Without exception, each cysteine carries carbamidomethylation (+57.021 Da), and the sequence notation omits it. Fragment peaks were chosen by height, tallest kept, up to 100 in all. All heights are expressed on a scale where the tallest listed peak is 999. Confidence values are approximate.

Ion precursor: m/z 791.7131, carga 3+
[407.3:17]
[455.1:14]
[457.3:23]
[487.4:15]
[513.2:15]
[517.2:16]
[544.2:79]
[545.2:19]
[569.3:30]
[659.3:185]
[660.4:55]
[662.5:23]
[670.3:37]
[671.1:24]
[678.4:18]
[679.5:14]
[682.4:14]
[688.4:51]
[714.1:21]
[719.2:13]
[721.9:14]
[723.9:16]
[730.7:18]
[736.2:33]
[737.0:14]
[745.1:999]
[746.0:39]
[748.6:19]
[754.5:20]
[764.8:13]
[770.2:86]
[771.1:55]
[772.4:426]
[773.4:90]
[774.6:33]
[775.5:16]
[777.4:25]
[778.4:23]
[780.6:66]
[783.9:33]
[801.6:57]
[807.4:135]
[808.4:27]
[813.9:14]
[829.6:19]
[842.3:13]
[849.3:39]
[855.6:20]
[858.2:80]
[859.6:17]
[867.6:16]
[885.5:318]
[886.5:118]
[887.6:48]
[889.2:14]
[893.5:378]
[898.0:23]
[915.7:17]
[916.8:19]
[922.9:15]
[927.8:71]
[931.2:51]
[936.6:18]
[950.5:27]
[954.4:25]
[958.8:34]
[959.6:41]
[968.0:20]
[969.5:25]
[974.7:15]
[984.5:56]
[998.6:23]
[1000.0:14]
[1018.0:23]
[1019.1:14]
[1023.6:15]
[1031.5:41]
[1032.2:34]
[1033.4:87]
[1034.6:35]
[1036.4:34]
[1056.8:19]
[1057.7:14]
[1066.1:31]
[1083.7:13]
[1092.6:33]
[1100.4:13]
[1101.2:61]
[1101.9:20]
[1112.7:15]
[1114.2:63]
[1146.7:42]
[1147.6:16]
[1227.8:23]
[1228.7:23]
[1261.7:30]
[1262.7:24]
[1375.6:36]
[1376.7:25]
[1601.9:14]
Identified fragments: [(457.3, "y3"), (544.2, "y4"), (545.2, "y4 13C"), (659.3, "y5"), (688.4, "b11++"), (745.1, "b12++"), (772.4, "y6"), (773.4, "y6 13C"), (783.9, "y13++"), (801.6, "b13++"), (807.4, "b6"), (808.4, "b6 13C"), (858.2, "b14++"), (885.5, "y7"), (886.5, "y7 13C"), (998.6, "y8"), (1031.5, "b17-H2O++"), (1033.4, "b8"), (1034.6, "b8 13C"), (1101.2, "y18++"), (1114.2, "b18++"), (1146.7, "b9"), (1147.6, "b9 13C"), (1227.8, "y10"), (1375.6, "b11"), (1376.7, "b11 13C")]
Putative peptide: [Carbamyl]-EAYDREPELDNLLLDSYFK
Assignment confidence: 0.85
Close rivals: none of these 0.15
PTMs: carbamylation on the N-terminus
Elemental formula: C106H157N25O37
Calculated mass: 2372.1172 Da
Mass error: +0.1 ppm
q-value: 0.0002
Species: Bacillus subtilis
Stretches of unproven order: A2-E6, P7-E8, D10-N11, Y17-F18

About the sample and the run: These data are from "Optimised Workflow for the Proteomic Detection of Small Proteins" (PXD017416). Biological source: Bacillus subtilis subsp. subtilis str. 168. Recorded for this sample: strain: 168 trp+; material: cells; extract: Lys-C digest; method: LTQ Orbitrap Elite, CID. Fragmentation mode: CID. Low-resolution MS/MS; allow 0.5 m/z on fragment masses.